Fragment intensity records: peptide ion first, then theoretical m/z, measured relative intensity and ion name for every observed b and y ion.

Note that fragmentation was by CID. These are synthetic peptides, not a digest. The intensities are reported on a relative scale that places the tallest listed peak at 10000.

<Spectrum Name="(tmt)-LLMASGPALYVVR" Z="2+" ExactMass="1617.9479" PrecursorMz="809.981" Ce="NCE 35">
<mass>274.19 343.25 373.26 456.34 536.32 587.38 649.40 658.42 720.44 745.45 802.47 817.49 874.51 899.52 961.55 970.56 1032.58 1083.64 1163.62 1246.71 1276.71 1345.78 1444.84</mass>
<RelativeIntensity>100 7202 500 8301 1100 7900 500 6401 200 4199 1600 2500 5400 100 7700 2800 9502 3000 10000 1899 9399 1400 2100</RelativeIntensity>
<label>"y2" "b1" "y3" "b2" "y4" "b3" "y5" "b4" "y6" "b5" "b6" "y7" "y8" "b7" "y9" "b8" "y10" "b9" "y11" "b10" "y12" "b11" "b12"</label>
</Spectrum>

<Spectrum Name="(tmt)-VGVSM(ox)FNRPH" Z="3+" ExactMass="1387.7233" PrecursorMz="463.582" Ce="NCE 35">
<mass>156.08 253.13 262.14 329.24 335.67 386.26 409.23 452.71 485.33 502.24 523.27 530.75 568.81 572.36 617.33 670.34 719.40</mass>
<RelativeIntensity>789 2106 789 263 2368 1842 3684 3948 6055 263 5264 263 10000 3157 2896 6055 2896</RelativeIntensity>
<label>"y1" "y2" "y4^2" "b1" "y5^2" "b2" "y3" "y7^2" "b3" "y8^2" "y4" "y9^2" "b8^2" "b4" "b9^2" "y5" "b5"</label>
</Spectrum>

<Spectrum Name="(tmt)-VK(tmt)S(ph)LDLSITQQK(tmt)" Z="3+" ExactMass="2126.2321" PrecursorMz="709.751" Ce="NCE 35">
<mass>316.70 329.24 343.75 367.22 376.28 423.77 427.25 467.28 483.79 504.33 523.82 541.31 581.34 597.85 632.39 641.36 686.50 697.91 721.38 733.44 748.43 812.46 846.52 853.49 876.49 900.01 933.56 1046.64 1081.61 1161.67 1194.69 1274.75 1441.75</mass>
<RelativeIntensity>400 600 1200 400 5000 100 300 200 300 3701 400 10000 300 2900 7500 800 1000 1200 100 6401 200 1300 2500 100 1700 1100 3301 5698 200 800 200 800 100</RelativeIntensity>
<label>"y3^2" "b1" "b2^2" "y4^2" "y1" "y5^2" "b3^2" "y6^2" "b4^2" "y2" "y7^2" "b5^2" "y8^2" "b6^2" "y3" "b7^2" "b2" "b8^2" "y10^2" "y4" "b9^2" "b10^2" "y5" "b3" "b11^2" "y11^2" "y6" "y7" "b5" "y8" "b6" "y9" "y10"</label>
</Spectrum>

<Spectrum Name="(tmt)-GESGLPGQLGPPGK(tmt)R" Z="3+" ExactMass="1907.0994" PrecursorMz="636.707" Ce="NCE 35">
<mass>287.19 343.73 392.26 416.23 420.77 477.31 503.27 532.38 541.34 560.29 569.85 589.40 618.37 673.37 674.92 686.45 703.43 746.94 770.42 783.50 811.46 827.45 840.53 867.50 953.61 955.50 1068.59 1081.67 1125.61 1138.69 1235.74</mass>
<RelativeIntensity>500 200 2100 2200 1899 1600 900 700 700 2100 400 600 9600 10000 3101 1100 1500 3301 200 2300 1000 800 7300 4299 900 2100 900 300 1400 300 1200</RelativeIntensity>
<label>"b1" "y4^2" "y5^2" "b2" "y6^2" "y7^2" "b3" "y2" "y8^2" "b4" "y9^2" "y3" "y10^2" "b5" "y11^2" "y4" "y12^2" "y13^2" "b6" "y5" "y14^2" "b7" "y6" "b14^2" "y7" "b8" "b9" "y8" "b10" "y9" "y10"</label>
</Spectrum>

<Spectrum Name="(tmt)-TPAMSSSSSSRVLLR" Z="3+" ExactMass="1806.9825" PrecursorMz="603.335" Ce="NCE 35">
<mass>175.12 288.20 328.73 331.22 372.25 401.29 415.76 428.27 459.28 499.31 500.36 502.80 546.31 589.83 630.35 654.82 655.35 656.46 690.87 704.36 717.38 739.39 743.49 760.90 804.41 817.44 830.52 891.44 917.55 978.48</mass>
<RelativeIntensity>500 300 100 1700 200 500 200 200 200 2000 1300 500 500 1400 1500 900 900 400 600 800 1000 10000 200 3101 1100 5498 100 300 200 200</RelativeIntensity>
<label>"y1" "y2" "y5^2" "b1" "y6^2" "y3" "y7^2" "b2" "y8^2" "b3" "y4" "y9^2" "y10^2" "y11^2" "b4" "b11^2" "y12^2" "y5" "y13^2" "b12^2" "b5" "y14^2" "y6" "b13^2" "b6" "b14^2" "y7" "b7" "y8" "b8"</label>
</Spectrum>

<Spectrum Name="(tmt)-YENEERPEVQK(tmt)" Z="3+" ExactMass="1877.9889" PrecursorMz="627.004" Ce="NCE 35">
<mass>376.28 393.23 415.25 493.30 504.33 522.28 525.76 557.82 603.40 636.32 638.80 679.37 688.34 732.45 743.89 752.37 765.36 829.50 894.40</mass>
<RelativeIntensity>600 400 500 1500 800 1000 3501 10000 1400 400 700 1700 300 200 600 400 3999 2400 900</RelativeIntensity>
<label>"y1" "b1" "y5^2" "y6^2" "y2" "b2" "b6^2" "y7^2" "y3" "b3" "b8^2" "y9^2" "b9^2" "y4" "y10^2" "b10^2" "b4" "y5" "b5"</label>
</Spectrum>

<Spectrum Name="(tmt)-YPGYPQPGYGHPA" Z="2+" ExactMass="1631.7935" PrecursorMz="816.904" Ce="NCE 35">
<mass>301.14 324.17 381.19 393.23 490.29 543.75 544.25 547.31 572.26 601.27 620.79 698.33 710.37 723.85 772.38 807.42 826.38 923.44 935.48 1032.54 1086.50 1089.56 1143.52 1240.57 1252.62 1309.64 1446.70</mass>
<RelativeIntensity>400 200 100 1500 200 600 800 300 200 800 400 1801 4299 7798 10000 3899 100 1300 3799 100 200 600 100 1899 1000 1899 500</RelativeIntensity>
<label>"y6^2" "y3" "y4" "b1" "b2" "y10^2" "y5" "b3" "y11^2" "y6" "y12^2" "y7" "b4" "b11^2" "b12^2" "b5" "y8" "y9" "b6" "b7" "y10" "b8" "y11" "y12" "b9" "b10" "b11"</label>
</Spectrum>

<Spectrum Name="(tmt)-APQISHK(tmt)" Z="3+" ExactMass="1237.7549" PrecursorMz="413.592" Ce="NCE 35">
<mass>188.64 257.17 301.21 357.23 376.28 398.26 432.25 469.78 513.33 526.32 600.37 639.40 713.45 726.43</mass>
<RelativeIntensity>100 5898 8301 1300 9102 2300 1801 1300 7700 10000 5000 3701 400 3201</RelativeIntensity>
<label>"y1^2" "y2^2" "b1" "y4^2" "y1" "b2" "b6^2" "y6^2" "y2" "b3" "y3" "b4" "y4" "b5"</label>
</Spectrum>

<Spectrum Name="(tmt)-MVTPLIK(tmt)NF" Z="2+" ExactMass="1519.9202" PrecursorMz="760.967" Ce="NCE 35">
<mass>361.21 432.28 460.28 480.81 531.33 561.33 580.87 621.41 637.39 658.38 678.43 750.47 771.46 863.56 884.55 960.61 1061.66 1160.72</mass>
<RelativeIntensity>4700 1100 4600 200 200 5898 100 5098 2900 400 8101 800 1200 600 1899 10000 5098 3601</RelativeIntensity>
<label>"b1" "y5^2" "b2" "y6^2" "y7^2" "b3" "y8^2" "b7^2" "y3" "b4" "b8^2" "y4" "b5" "y5" "b6" "y6" "y7" "y8"</label>
</Spectrum>

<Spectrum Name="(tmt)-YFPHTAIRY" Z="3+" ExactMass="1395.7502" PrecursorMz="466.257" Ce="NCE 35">
<mass>182.08 387.71 393.23 429.24 438.23 451.27 502.77 522.30 530.29 540.30 608.35 623.35 637.35 760.41</mass>
<RelativeIntensity>208 7503 625 2291 2709 1876 208 3957 417 7711 417 10000 2291 834</RelativeIntensity>
<label>"y1" "b4^2" "b1" "y7^2" "b5^2" "y3" "y8^2" "y4" "b7^2" "b2" "b8^2" "y5" "b3" "y6"</label>
</Spectrum>

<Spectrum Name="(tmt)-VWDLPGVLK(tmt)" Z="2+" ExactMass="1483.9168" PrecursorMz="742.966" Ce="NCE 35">
<mass>329.24 371.75 376.28 489.36 515.32 588.43 630.34 645.45 840.48 855.59 897.50 970.61 996.57 1109.66 1156.69</mass>
<RelativeIntensity>700 100 1400 1100 500 600 10000 900 100 4700 400 900 500 500 1700</RelativeIntensity>
<label>"b1" "y5^2" "y1" "y2" "b2" "y3" "b3" "y4" "b5" "y6" "b6" "y7" "b7" "b8" "y8"</label>
</Spectrum>

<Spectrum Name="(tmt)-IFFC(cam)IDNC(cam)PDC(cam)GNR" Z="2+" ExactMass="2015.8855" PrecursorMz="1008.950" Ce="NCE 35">
<mass>343.25 346.18 490.32 506.21 610.74 621.24 637.39 718.29 797.42 837.83 878.32 910.51 992.37 1025.53 1107.39 1139.58 1220.48 1299.61 1380.51 1511.69 1527.58 1671.72 1674.65 1728.74 1842.78</mass>
<RelativeIntensity>1700 200 2500 7100 100 200 1899 2200 2500 100 1200 1899 9502 10000 2500 1600 1400 2400 2300 5801 2300 200 3999 100 600</RelativeIntensity>
<label>"b1" "y3" "b2" "y4" "y10^2" "y5" "b3" "y6" "b4" "y13^2" "y7" "b5" "y8" "b6" "y9" "b7" "y10" "b8" "y11" "b10" "y12" "b11" "y13" "b12" "b13"</label>
</Spectrum>

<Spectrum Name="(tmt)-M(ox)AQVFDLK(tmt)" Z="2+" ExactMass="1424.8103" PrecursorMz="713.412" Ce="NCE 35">
<mass>376.28 377.21 448.24 489.36 576.30 604.39 675.37 751.46 822.44 850.52 937.47 978.58 1049.62 1050.55</mass>
<RelativeIntensity>1200 700 300 10000 700 900 800 1801 400 1000 5098 600 1400 900</RelativeIntensity>
<label>"y1" "b1" "b2" "y2" "b3" "y3" "b4" "y4" "b5" "y5" "b6" "y6" "y7" "b7"</label>
</Spectrum>